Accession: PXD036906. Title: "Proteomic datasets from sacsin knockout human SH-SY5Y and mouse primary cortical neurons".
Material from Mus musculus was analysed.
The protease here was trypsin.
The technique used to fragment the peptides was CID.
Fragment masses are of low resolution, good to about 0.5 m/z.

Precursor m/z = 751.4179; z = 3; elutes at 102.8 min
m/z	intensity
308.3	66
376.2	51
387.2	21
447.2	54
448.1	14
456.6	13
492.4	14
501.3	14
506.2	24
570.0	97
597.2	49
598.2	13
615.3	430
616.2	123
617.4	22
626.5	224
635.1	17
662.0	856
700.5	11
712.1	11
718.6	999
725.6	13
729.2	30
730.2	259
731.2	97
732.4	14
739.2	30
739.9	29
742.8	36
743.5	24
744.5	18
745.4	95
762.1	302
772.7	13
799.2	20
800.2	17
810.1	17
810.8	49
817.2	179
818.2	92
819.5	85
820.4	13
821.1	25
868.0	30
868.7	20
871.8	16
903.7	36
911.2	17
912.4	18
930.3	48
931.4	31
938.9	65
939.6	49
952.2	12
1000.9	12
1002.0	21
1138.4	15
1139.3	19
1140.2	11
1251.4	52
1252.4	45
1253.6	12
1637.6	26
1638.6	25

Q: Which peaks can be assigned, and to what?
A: y4(2+) = 308.3, y1 = 376.2, y2 = 447.2, y2 M+1 = 448.1, b2 = 506.2, b8(2+) = 570.0, y4-H2O = 597.2, y4-H2O M+1 = 598.2, y4 = 615.3, y4 M+1 = 616.2, b9(2+) = 626.5, b10(2+) = 662.0, b11(2+) = 718.6, y5 = 730.2, y5 M+1 = 731.2, parent-H2O(3+) = 745.4, b12(2+) = 762.1, y6 = 817.2, y6 M+1 = 818.2, b14(2+) = 868.0, y7 = 930.3, y7 M+1 = 931.4, b16(2+) = 938.9, b8 = 1138.4, b9 = 1251.4, b9 M+1 = 1252.4, b13 = 1637.6, b13 M+1 = 1638.6

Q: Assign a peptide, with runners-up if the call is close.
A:
1. (tmt)-LYPAFMEGIALSDPAAK(tmt) [99%]

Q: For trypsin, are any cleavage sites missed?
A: None present.